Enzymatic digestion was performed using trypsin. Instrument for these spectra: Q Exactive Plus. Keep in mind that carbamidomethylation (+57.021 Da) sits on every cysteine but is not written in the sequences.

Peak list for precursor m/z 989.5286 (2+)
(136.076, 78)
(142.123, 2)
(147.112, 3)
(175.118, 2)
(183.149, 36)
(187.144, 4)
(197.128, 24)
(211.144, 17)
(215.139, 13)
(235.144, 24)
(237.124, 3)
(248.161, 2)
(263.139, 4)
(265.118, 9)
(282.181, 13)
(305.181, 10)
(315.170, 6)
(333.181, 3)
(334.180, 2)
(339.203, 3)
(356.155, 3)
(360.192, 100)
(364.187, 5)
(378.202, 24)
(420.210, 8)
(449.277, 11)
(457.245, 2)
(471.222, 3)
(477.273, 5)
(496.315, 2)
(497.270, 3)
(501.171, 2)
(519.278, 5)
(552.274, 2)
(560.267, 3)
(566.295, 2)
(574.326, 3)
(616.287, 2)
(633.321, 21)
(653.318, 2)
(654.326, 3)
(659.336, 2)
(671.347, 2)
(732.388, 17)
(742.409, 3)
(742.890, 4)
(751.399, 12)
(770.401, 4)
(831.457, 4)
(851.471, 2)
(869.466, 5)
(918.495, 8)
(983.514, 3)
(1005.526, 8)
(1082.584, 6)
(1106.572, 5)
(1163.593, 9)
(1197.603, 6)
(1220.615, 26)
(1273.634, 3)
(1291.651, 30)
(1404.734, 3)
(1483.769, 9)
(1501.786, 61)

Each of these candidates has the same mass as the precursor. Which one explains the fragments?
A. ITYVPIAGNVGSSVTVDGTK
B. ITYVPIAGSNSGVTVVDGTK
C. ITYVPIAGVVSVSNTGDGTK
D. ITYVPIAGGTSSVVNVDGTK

Option D: ITYVPIAGGTSSVVNVDGTK.

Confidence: confident
Peak assignments:
136.076 imm Y
147.112 y1
183.149 PI-CO internal
187.144 a2
197.128 b2-H2O
211.144 PI internal
215.139 b2
235.144 YV-CO internal
237.124 TY-CO internal
248.161 y2
263.139 YV internal
265.118 TY internal
282.181 PIA internal
305.181 y3
339.203 PIAG internal
360.192 b3-H2O
364.187 TYV internal
378.202 b3
420.210 y4
449.277 a4
477.273 b4
497.270 PIAGGT internal
519.278 y5
574.326 b5
616.287 y6-NH3
633.321 y6
732.388 y7
742.890 y16-NH3²⁺
751.399 y16²⁺
831.457 y8
918.495 y9
1005.526 y10
1106.572 y11
1163.593 y12
1220.615 y13
1273.634 y14-H2O
1291.651 y14
1404.734 y15
1483.769 y16-H2O
1501.786 y16